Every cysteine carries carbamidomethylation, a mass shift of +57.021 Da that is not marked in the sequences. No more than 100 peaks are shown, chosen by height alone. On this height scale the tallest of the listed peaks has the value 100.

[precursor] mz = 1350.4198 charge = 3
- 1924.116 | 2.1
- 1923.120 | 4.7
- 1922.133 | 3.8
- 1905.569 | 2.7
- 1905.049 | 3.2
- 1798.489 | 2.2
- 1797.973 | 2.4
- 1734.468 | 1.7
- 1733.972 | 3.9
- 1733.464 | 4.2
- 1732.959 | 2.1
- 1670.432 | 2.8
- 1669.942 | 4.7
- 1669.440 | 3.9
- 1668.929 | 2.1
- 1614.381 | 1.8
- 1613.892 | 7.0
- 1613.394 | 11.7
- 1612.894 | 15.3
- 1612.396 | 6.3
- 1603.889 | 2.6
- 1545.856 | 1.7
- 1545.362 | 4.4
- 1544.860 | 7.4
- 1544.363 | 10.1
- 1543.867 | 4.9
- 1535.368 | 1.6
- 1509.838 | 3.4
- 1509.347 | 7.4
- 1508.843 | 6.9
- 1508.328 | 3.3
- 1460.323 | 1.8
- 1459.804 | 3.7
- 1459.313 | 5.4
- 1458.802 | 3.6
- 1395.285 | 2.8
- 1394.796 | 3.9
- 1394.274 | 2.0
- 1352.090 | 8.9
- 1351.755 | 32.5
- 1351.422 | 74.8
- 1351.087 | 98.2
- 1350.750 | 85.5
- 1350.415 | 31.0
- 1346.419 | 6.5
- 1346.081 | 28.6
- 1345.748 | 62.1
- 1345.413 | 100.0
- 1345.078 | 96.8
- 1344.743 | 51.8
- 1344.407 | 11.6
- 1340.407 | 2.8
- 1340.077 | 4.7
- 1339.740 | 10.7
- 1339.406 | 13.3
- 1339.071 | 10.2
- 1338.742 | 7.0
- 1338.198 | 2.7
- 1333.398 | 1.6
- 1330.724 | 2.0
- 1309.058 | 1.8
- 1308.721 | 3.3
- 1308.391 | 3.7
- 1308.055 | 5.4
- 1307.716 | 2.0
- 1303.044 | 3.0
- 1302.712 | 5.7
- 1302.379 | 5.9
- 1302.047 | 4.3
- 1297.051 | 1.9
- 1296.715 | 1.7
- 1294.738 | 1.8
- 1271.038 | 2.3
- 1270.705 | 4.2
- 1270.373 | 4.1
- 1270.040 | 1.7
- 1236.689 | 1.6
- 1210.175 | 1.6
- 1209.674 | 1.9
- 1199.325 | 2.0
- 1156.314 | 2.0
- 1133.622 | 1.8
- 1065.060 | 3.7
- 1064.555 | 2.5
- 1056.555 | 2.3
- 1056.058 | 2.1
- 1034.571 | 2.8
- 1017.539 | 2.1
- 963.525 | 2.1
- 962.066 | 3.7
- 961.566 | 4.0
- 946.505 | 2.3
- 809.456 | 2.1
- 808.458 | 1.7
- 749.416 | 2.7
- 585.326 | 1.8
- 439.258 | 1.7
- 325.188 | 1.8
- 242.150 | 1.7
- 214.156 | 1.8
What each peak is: 749.416 y6, 1922.133 y17, 961.566 y17^2+, 1394.274 y25^2+, 1458.802 y26^2+, 1508.328 y27^2+, 1543.867 y28^2+, 1612.396 y29^2+, 1668.929 y30^2+, 1732.959 y31^2+, 1270.040 y34^3+, 242.150 b2, 585.326 b5, 963.525 b8, 1034.571 b9, 1133.622 b10, 1064.555 b19^2+, 1535.368 y28-NH3^2+, 1603.889 y29-NH3^2+, 325.188 b3-H2O, 439.258 b4-NH3, 808.458 b7-H2O, 809.456 b7-NH3, 946.505 b8-NH3, 1017.539 b9-NH3, 1056.058 b19-NH3^2+, 214.156 a2, 1344.407 parent-H2O^3+, 1344.743 parent-NH3^3+, 1350.415 parent^3+, 962.066 y17^2+ M+1, 1056.555 b19-NH3^2+ M+1, 1065.060 b19^2+ M+1, 1270.373 y34^3+ M+1, 1270.705 y34^3+ M+2, 1271.038 y34^3+ M+3, 1345.078 parent-NH3^3+ M+1, 1345.413 parent-NH3^3+ M+2, 1345.748 parent-NH3^3+ M+3, 1350.750 parent^3+ M+1, 1351.087 parent^3+ M+2, 1351.422 parent^3+ M+3, 1459.313 y26^2+ M+1, 1459.804 y26^2+ M+2, 1544.363 y28^2+ M+1, 1544.860 y28^2+ M+2, 1545.362 y28^2+ M+3, 1612.894 y29^2+ M+1, 1613.394 y29^2+ M+2, 1613.892 y29^2+ M+3, 1669.440 y30^2+ M+1, 1669.942 y30^2+ M+2, 1670.432 y30^2+ M+3, 1733.464 y31^2+ M+1, 1733.972 y31^2+ M+2, 1734.468 y31^2+ M+3, 1923.120 y17 M+1, 1924.116 y17 M+2
Proposed peptide: QLTLEQLHAVEISAVHSRDHGLEVLGLVRVPLYTQK
Assignment confidence: 0.90
Lower-ranked matches: none in contention
PTMs: none | Precursor error: +3.8 ppm | Explained intensity: 78% | Bonds covered: 10 of 35 | Organism: Homo sapiens | Observed mass: 4048.238 Da | Order not shown by the fragments: Q1-L2, T3-E5, I12-D19, H20-V30, P31-K36

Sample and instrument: The sample material stems from Homo sapiens. Digestion enzyme: trypsin. Tandem mass spectra were obtained by HCD.